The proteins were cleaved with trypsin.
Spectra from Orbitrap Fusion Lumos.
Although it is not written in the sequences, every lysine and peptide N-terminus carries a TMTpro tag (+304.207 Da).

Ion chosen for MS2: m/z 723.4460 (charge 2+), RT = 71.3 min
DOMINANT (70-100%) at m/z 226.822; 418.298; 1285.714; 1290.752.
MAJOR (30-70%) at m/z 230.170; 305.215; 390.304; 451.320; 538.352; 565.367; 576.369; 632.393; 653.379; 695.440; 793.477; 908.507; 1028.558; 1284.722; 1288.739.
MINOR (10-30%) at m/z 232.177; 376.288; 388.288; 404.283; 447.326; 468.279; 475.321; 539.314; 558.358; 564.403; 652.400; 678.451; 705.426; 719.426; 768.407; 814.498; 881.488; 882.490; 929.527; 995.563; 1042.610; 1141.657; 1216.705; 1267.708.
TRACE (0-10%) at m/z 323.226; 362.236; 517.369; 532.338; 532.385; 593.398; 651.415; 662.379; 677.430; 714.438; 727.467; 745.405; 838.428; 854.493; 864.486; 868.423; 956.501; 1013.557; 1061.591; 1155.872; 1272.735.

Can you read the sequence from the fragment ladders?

For the precursor at m/z 723.4460 in charge state 2+, the neutral mass is 1444.877 Da.

y ladder (C-terminus first), start = water + proton (19.018):
y1 451.320: +432.302 = K(+304.21)
y2 564.403: +113.083 = L/I
y3 727.467: +163.064 = Y
y4 814.498: +87.031 = S
y5 929.527: +115.029 = D
y6 1042.610: +113.083 = L/I
Gap between the last y ion and the whole peptide (MH+): 403.27 = V with the terminal +304.21

From the N-terminus, the b series, with one proton (1.007) as its origin:
b1 404.283: +403.276 = V with the terminal +304.21
b2 517.369: +113.086 = L/I
b3 632.393: +115.024 = D
b4 719.426: +87.033 = S
b5 882.490: +163.064 = Y
MH+ less water exceeds the last b ion by 545.38, corresponding to a gap that may be K(+304.21) + L/I (this step gives no order)

For the matched peptide, VLDSYIK, the calculated mass is 1444.879 Da. The mass differences alone cannot distinguish L from I.

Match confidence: firm
Marked peaks:
305.215: intact tag
376.288: a1
404.283: b1
451.320: y1
517.369: b2
564.403: y2
632.393: b3
714.438: p-H2O^2
719.426: b4
727.467: y3
814.498: y4
854.493: a5
864.486: b5-H2O
882.490: b5
929.527: y5
1042.610: y6
Looks chimeric with: IFLDDSK (2+, m/z 723.43): y2 538.352, b2 565.367, y3 653.379, b3 678.451, y4 768.407, b4 793.477, y5 881.488, b5 908.507, y6 1028.558